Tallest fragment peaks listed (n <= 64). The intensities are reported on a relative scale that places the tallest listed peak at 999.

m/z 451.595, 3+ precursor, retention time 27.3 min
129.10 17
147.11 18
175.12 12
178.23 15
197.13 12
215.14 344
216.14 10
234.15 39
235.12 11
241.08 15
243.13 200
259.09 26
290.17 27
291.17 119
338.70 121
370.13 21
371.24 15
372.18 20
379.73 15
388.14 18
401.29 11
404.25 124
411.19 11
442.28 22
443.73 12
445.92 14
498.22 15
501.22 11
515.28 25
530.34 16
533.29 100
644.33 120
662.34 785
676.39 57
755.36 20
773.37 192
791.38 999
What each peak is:
175.12: y1
401.29: y3
445.92: prec-NH3+++
530.34: y4
533.29: b9++
What it could be:
1) TERPPNKEILR: 0.90
Modifications: none
Chemical formula: C58H101N19O18
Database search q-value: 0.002
From protein: Tyrosine-protein kinase BAZ1B (Baz1b, Q9Z277)
Stretches of unproven order: T1-K7

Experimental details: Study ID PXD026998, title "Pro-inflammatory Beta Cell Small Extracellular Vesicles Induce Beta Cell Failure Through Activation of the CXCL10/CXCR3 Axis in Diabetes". The origin of the sample is Mus musculus. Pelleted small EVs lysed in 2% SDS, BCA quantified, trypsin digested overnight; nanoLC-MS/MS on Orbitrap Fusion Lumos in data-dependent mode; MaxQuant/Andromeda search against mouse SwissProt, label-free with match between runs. The protease used was trypsin. MS instrument: Orbitrap Fusion Lumos | fragmentation: HCD.